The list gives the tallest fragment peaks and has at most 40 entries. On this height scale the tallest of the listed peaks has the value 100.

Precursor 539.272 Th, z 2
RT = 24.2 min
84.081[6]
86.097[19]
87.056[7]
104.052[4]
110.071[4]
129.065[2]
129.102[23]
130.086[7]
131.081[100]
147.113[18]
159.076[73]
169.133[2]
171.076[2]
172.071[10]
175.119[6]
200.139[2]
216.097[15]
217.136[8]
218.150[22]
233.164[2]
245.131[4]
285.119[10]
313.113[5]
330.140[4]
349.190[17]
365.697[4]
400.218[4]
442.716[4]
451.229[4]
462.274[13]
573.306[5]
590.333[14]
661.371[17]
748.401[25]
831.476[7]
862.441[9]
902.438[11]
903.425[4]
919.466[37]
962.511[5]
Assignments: 147.113 = y1, 218.150 = y2, 349.190 = y3, 462.274 = y4, 590.333 = y5, 661.371 = y6, 748.401 = y7, 862.441 = y8, 919.466 = y9, 159.076 = b2, 216.097 = b3, 330.140 = b4, 129.102 = y1-H2O, 130.086 = y1-NH3, 200.139 = y2-H2O, 573.306 = y5-NH3, 365.697 = y7-H2O 2+, 902.438 = y9-NH3, 451.229 = y9-H2O 2+, 313.113 = b4-NH3, 131.081 = a2, 129.065 = int. AG, 172.071 = int. GN, 217.136 = int. LM-CO, 245.131 = int. LM, 400.218 = int. SAQL, 84.081 = imm. K-NH3, 86.097 = imm. L/I, 87.056 = imm. N, 104.052 = imm. M
Top candidate: SAGNSAQLMAK
Posterior probability: 99%
Modifications: none; Molecular formula: C43H76N14O16S; Theoretical neutral mass: 1076.5284 Da; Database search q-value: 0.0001; Residues the ladder does not order: S1-A2

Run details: Digestion of the proteins employed trypsin.